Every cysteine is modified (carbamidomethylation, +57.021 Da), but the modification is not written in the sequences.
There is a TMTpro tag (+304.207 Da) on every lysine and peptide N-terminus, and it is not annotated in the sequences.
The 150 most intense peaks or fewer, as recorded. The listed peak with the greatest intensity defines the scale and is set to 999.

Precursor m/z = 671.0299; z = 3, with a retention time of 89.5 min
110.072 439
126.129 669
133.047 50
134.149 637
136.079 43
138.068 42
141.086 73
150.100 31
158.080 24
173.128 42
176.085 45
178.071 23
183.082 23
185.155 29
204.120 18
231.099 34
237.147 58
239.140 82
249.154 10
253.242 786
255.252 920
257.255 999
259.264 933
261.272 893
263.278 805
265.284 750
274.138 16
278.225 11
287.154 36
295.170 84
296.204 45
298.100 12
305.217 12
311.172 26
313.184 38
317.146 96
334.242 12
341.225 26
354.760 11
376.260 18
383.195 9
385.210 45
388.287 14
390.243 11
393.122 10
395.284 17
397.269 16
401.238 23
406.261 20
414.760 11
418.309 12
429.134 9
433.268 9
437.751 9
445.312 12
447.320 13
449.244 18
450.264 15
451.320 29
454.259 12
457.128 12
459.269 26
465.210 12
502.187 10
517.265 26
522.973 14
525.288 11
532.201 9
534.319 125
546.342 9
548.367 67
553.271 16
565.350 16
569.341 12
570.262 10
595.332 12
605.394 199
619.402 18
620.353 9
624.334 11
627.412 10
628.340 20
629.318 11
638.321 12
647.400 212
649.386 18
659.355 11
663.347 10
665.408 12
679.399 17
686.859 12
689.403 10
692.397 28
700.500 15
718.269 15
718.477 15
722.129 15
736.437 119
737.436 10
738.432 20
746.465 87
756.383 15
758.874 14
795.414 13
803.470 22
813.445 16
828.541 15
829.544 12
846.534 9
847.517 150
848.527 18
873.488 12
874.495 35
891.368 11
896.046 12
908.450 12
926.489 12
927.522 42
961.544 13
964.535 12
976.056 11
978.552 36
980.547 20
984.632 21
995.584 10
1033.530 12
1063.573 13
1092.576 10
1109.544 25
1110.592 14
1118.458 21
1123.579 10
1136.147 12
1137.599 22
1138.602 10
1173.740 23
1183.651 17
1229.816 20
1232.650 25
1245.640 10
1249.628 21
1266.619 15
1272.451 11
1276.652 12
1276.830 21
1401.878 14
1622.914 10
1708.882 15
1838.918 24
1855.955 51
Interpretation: TQLVTMCHMGPK (high)
Chemical formula: C74[13C]14H149N19[15N]4O23S3; Calculated mass: 2010.0710 Da; Explained intensity: 26%; Backbone bonds with an ion: 11 of 11; Protein: Transcription elongation factor SPT6 (Supt6h, G3IGH6); Position in protein: 1014-1025; Observed mass: 2010.068 Da; Order not fixed by the main ion series: none
Annotated peaks: 451.320 y1, 548.367 y2, 605.394 y3, 736.437 y4, 873.488 y5, 1033.530 y6, 517.265 y6^2, 406.261 b1, 534.319 b2, 647.400 b3, 746.465 b4, 847.517 b5, 978.552 b6, 638.321 b8^2, 961.544 b6-NH3, 629.318 b8-H2O^2, 619.402 a3, 718.477 a4, 110.072 H immonium, 126.129 reporter ion, 134.149 reporter ion, 737.436 y4 13C, 848.527 b5 13C

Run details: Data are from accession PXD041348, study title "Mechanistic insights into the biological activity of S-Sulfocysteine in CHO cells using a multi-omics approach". Source species: Cricetulus griseus. Sample details: run type: fraction series; strain: CHO-K1 GS; material: cells; extract: tryptic peptides, high pH reversed-phase fraction; fraction: fraction 4. The proteins underwent trypsin digestion. The instrument in this experiment was timsTOF Pro.